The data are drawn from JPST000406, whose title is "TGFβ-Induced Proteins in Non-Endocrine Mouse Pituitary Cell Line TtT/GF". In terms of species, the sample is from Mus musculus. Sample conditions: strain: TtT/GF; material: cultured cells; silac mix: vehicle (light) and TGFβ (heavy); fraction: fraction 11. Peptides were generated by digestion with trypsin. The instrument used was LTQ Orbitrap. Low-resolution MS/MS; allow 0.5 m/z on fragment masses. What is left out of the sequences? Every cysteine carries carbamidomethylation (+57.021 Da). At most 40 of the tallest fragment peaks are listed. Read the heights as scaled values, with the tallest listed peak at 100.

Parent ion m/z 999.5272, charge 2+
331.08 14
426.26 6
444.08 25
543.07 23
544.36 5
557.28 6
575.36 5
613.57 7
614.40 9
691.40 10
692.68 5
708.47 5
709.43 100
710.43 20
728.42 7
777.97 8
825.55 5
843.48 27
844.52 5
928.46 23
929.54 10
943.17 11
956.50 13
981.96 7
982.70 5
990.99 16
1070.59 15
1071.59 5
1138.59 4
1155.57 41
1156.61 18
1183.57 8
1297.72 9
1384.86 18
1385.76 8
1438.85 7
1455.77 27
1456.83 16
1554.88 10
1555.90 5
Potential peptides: unidentified